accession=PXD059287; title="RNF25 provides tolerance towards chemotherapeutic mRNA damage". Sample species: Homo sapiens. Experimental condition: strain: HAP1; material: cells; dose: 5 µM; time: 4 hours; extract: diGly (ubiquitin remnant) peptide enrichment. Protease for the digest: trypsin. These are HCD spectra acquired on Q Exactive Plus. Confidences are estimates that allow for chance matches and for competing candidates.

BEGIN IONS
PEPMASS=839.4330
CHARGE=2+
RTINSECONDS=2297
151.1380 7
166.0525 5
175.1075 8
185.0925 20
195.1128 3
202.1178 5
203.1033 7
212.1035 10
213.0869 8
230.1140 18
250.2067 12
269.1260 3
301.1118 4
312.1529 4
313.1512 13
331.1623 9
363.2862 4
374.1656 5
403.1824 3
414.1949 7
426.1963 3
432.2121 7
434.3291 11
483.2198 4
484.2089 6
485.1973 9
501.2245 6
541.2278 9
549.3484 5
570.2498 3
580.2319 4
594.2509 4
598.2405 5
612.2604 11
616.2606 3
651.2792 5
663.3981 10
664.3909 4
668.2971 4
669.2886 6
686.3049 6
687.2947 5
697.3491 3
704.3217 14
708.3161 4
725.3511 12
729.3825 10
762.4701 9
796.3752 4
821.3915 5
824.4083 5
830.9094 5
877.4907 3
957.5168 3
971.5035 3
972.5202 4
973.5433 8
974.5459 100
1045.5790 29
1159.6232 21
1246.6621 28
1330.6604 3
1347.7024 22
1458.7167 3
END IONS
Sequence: TTQTSNAPDVNDAIVK[+4.0251]
Match confidence: 0.99
Molecular formula: C69H112[2H]4N20O28 | Calculated monoisotopic mass: 1676.8519 Da | Precursor mass error: -0.3 ppm | Matched intensity: 80% | Bond coverage: 14 of 15 | Taxon: Homo sapiens
Peak identities: 151.1380 y1 | 175.1075 a2 | 185.0925 b2-H2O | 202.1178 int. TQ-CO | 203.1033 b2 | 212.1035 int. TQ-H2O | 213.0869 int. PD | 230.1140 int. TQ | 250.2067 y2 | 301.1118 int. NDA | 312.1529 int. PDV | 313.1512 b3-H2O | 331.1623 b3 | 363.2862 y3 | 374.1656 int. TSNA | 414.1949 b4-H2O | 426.1963 int. PDVN | 432.2121 b4 | 434.3291 y4 | 501.2245 b5-H2O | 541.2278 int. PDVND | 549.3484 y5 | 612.2604 int. PDVNDA | 616.2606 b6-NH3 | 663.3981 y6 | 686.3049 b7-H2O | 687.2947 b7-NH3 | 704.3217 b7 | 729.3825 y14-H2O++ | 762.4701 y7 | 830.9094 parent-NH3++ | 877.4907 y8 | 957.5168 y9-NH3 | 974.5459 y9 | 1045.5790 y10 | 1159.6232 y11 | 1246.6621 y12 | 1330.6604 y13-NH3 | 1347.7024 y13 | 1458.7167 y14-NH3